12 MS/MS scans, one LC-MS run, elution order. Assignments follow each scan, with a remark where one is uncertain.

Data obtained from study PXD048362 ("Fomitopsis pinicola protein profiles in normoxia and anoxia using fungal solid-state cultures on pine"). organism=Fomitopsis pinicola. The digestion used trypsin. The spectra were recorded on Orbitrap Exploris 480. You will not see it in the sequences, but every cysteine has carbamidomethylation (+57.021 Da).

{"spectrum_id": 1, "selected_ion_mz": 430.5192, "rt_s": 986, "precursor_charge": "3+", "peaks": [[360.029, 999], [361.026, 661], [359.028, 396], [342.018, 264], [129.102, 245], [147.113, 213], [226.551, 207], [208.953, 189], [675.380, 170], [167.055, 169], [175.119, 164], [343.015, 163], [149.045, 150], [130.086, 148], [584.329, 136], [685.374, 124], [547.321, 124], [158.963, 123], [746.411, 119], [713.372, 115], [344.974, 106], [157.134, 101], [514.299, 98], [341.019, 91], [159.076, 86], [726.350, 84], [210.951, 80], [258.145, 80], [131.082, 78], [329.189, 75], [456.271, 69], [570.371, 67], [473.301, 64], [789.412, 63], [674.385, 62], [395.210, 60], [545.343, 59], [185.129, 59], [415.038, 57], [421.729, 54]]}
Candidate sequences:
  VDM[Oxidation]DSPTDTHR - possible, 60%
Peak labels: [(175.119, "y1"), (395.210, "y3-H2O"), (726.350, "y6")]

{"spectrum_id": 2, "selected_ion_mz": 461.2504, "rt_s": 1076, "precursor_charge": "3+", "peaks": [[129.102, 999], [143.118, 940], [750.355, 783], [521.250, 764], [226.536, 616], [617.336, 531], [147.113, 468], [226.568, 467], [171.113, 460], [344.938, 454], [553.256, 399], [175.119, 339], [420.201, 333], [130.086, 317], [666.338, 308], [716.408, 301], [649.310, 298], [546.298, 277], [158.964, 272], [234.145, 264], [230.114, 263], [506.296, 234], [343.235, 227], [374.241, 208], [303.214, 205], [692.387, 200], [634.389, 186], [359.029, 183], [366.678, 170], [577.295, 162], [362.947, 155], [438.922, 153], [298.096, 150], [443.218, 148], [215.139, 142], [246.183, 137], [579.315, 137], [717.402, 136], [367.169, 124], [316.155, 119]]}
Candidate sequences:
  HCVVGIVANEKR - confident, 99%
Peak labels: [(175.119, "y1"), (298.096, "b2"), (303.214, "y2"), (546.298, "y4"), (553.256, "b5"), (617.336, "y5"), (666.338, "b6"), (716.408, "y6")]
Another precursor seems to contribute: GITQTGMGR (2+), giving b2 171.113, y4 420.201, y5 521.250, y6 649.310, y7 750.355

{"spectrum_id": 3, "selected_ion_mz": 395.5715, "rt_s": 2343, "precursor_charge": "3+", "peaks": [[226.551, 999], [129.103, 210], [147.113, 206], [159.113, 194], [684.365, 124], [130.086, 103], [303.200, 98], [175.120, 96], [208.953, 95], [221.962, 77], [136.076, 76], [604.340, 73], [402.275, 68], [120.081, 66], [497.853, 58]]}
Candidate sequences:
  GVRLEEVVGVK - probable, 90%
Peak labels: [(129.103, "a2"), (130.086, "y1-NH3"), (147.113, "y1"), (303.200, "y3"), (402.275, "y4"), (684.365, "b6")]

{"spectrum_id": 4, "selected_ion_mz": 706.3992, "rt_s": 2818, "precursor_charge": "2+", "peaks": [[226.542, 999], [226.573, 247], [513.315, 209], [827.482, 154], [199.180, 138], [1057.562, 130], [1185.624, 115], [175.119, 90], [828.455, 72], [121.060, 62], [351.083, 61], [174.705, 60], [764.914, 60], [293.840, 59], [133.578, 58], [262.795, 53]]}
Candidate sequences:
  LLQTESNLPIQR - probable, 90%
Peak labels: [(175.119, "y1"), (199.180, "a2"), (513.315, "y4"), (827.482, "y7"), (1057.562, "y9"), (1185.624, "y10")]

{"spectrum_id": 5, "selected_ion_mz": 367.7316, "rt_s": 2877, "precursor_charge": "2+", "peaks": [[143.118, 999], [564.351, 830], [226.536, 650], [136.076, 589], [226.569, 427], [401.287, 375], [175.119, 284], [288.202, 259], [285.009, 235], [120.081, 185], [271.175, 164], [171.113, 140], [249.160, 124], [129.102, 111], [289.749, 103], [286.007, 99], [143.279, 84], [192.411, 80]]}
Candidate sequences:
  AVKAAFK - possible, 50%
Peak labels: [(120.081, "imm. F"), (129.102, "y1-H2O"), (143.118, "a2"), (171.113, "b2"), (271.175, "internal KAA"), (564.351, "y5")]

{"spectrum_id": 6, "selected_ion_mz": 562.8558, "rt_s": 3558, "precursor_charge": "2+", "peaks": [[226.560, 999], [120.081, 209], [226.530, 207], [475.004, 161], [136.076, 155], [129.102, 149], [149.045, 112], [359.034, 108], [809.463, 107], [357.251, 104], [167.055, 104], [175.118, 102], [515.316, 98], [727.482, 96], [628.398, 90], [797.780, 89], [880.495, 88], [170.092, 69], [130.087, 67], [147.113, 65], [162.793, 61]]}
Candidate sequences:
  LGVQVLGTPIK - confident, 99%
Peak labels: [(129.102, "y1-H2O"), (130.087, "y1-NH3"), (147.113, "y1"), (357.251, "y3"), (515.316, "y5"), (628.398, "y6"), (727.482, "y7")]

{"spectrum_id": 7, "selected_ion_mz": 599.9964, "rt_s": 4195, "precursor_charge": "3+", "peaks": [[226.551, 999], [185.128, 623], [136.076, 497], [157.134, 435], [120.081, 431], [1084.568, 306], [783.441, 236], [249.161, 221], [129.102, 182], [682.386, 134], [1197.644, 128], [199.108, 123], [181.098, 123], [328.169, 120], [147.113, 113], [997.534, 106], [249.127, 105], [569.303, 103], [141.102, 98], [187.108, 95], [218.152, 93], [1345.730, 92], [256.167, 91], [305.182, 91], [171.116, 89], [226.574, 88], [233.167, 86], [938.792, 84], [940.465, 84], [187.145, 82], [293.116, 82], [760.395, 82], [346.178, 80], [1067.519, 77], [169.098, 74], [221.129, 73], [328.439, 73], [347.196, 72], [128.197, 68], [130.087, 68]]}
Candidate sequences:
  LAAPTFISDVTIDHVAK - confident, 99%
Peak labels: [(120.081, "imm. F"), (129.102, "y1-H2O"), (130.087, "y1-NH3"), (141.102, "internal AP-CO"), (147.113, "y1"), (157.134, "a2"), (169.098, "internal AP"), (181.098, "internal PT-H2O"), (185.128, "b2"), (199.108, "internal PT"), (218.152, "y2"), (256.167, "b3"), (328.169, "internal PTF-H2O"), (346.178, "internal PTF"), (569.303, "y5"), (682.386, "y6"), (783.441, "y7"), (997.534, "y9"), (1067.519, "y10-NH3"), (1084.568, "y10"), (1197.644, "y11")]

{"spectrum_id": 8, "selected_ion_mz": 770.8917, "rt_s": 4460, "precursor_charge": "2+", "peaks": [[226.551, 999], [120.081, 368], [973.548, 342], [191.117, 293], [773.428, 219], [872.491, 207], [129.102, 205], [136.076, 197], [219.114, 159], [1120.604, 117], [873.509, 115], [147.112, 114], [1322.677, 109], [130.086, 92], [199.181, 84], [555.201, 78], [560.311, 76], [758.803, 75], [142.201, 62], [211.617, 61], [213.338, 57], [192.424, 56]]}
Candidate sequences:
  AFSDFTVNVQGLSR - probable, 90%
Peak labels: [(120.081, "imm. F"), (191.117, "a2"), (219.114, "b2"), (560.311, "y5"), (773.428, "y7"), (872.491, "y8"), (973.548, "y9"), (1120.604, "y10"), (1322.677, "y12")]

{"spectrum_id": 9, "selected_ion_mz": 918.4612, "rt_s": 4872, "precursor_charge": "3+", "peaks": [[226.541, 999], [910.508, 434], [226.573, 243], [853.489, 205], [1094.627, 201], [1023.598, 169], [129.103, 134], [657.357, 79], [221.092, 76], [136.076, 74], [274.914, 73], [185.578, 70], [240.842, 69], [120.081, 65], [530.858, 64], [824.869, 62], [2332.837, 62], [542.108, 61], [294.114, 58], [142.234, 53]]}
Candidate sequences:
  GYAM[Oxidation]GKEFFDQGVNVALGPVTGGPLGR - possible, 60%
Peak labels: [(120.081, "imm. F"), (136.076, "imm. Y"), (221.092, "b2"), (657.357, "y7"), (853.489, "y9"), (910.508, "y10"), (1023.598, "y11"), (1094.627, "y12")]

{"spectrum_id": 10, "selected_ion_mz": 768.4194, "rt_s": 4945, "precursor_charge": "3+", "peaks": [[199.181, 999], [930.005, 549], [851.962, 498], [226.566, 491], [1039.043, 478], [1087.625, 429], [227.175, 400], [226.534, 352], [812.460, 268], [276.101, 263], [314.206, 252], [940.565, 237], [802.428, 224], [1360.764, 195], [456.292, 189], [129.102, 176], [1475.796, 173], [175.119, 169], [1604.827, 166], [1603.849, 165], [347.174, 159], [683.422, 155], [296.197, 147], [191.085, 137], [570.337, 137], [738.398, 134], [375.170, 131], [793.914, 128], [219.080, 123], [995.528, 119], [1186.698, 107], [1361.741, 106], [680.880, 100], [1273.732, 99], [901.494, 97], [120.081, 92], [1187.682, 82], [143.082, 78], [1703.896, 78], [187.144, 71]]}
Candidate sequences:
  LLSMGVVQDSSVFKEINPAIR - confident, 99%
Peak labels: [(120.081, "imm. F"), (175.119, "y1"), (191.085, "internal SM-CO"), (199.181, "a2"), (219.080, "internal SM"), (227.175, "b2"), (276.101, "internal SMG"), (296.197, "b3-H2O"), (314.206, "b3"), (375.170, "internal SMGV"), (456.292, "y4"), (570.337, "y5"), (680.880, "y12^2"), (683.422, "y6"), (738.398, "y13^2"), (793.914, "y14-NH3^2"), (802.428, "y14^2"), (812.460, "y7"), (851.962, "y15^2"), (901.494, "y16^2"), (930.005, "y17^2"), (940.565, "y8"), (995.528, "y18^2"), (1039.043, "y19^2"), (1087.625, "y9"), (1186.698, "y10"), (1273.732, "y11"), (1360.764, "y12"), (1475.796, "y13"), (1603.849, "y14")]

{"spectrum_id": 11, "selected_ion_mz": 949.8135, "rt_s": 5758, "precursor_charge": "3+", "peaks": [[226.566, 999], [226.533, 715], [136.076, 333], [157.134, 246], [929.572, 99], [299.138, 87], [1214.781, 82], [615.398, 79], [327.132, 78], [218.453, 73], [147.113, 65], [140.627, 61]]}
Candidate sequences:
  ALYDDLGRAPDESDGTELNSLILEIK - possible, 55%
Peak labels: [(136.076, "imm. Y"), (147.113, "y1"), (157.134, "a2"), (615.398, "y5"), (929.572, "y8")]

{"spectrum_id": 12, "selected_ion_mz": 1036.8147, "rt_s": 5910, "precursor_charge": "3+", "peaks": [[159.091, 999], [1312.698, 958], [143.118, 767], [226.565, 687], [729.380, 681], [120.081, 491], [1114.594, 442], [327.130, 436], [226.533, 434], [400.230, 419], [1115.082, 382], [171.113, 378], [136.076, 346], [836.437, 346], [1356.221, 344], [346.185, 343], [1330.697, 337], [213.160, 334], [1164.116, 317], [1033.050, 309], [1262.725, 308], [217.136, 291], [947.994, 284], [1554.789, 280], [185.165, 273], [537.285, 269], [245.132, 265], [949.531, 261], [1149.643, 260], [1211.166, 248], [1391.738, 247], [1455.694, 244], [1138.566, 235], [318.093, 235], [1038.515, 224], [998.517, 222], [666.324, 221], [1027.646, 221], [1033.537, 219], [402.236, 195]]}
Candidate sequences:
  IQDYLVEITDGGLDYTFDCTGNVNVMR - possible, 60%
Peak labels: [(120.081, "imm. F"), (136.076, "imm. Y")]